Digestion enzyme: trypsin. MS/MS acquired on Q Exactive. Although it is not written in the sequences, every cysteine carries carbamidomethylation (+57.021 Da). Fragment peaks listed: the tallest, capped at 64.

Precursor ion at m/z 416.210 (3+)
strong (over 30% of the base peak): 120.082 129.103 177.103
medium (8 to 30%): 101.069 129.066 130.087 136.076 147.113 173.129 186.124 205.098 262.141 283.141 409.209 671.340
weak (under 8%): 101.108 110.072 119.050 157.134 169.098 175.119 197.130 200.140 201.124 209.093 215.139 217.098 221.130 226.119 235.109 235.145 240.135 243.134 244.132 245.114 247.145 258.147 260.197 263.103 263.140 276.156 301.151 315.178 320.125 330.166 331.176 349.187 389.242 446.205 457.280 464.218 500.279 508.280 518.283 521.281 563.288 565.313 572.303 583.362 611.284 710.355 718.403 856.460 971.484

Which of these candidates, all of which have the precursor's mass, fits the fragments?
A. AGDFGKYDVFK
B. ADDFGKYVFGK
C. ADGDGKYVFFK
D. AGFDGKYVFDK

D, namely AGFDGKYVFDK.

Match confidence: 99%
Interpreted peaks:
ion	m/z
a2+	101.069
immonium K	101.108
immonium F	120.082
b2+	129.066
y1-H2O+	129.103
y1-NH3+	130.087
immonium Y	136.076
y1+	147.113
internal-GF-CO	177.103
internal-GK	186.124
internal-GF	205.098
internal-FD-CO	235.109
internal-YV-CO	235.145
y2-H2O+	244.132
y2-NH3+	245.114
internal-VF	247.145
y2+	262.141
internal-FD	263.103
internal-YV	263.140
internal-DGK	301.151
internal-GFD	320.125
internal-GKY	349.187
y3+	409.209
internal-DGKY	464.218
y4+	508.280
y5+	671.340
y7+	856.460
y8+	971.484